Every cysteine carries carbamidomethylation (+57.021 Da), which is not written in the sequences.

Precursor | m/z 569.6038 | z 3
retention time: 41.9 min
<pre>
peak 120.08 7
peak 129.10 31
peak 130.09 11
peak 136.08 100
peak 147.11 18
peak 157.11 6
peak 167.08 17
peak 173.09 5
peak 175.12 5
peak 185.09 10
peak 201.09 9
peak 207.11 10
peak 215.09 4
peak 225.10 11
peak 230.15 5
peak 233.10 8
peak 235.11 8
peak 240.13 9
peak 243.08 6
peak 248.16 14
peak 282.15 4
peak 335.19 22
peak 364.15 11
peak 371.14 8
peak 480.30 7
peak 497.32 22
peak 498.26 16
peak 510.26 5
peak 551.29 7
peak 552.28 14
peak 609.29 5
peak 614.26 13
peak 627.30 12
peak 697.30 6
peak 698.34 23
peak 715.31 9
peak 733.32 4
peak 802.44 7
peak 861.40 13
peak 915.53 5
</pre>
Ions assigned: y1-H2O = 129.10, y1-NH3 = 130.09, imm. Y = 136.08, y1 = 147.11, internal-AE-CO = 173.09, internal-AE = 201.09, internal-YA-CO = 207.11, y2-H2O = 230.15, a2 = 233.10, internal-YA = 235.11, b2-H2O = 243.08, y2 = 248.16, y3 = 335.19, internal-YAE = 364.15, b3-H2O = 371.14, y4 = 498.26, y5-H2O = 609.29, b5-H2O = 614.26, y5 = 627.30, y6 = 698.34, b6-H2O = 715.31, b6 = 733.32, y7 = 861.40
Match: EMQKDTLYAEYSTK, 0.99
Modified residues: none; Calculated mass: 1705.7869 Da; Explained intensity: 71%; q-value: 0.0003; Residues the ladder does not order: E1-T6

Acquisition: The origin of the sample is Treponema denticola ATCC 35405. Sample details: strain: ATCC 35405. The enzyme used for digestion was trypsin. Instrument = Q Exactive; fragmentation = HCD.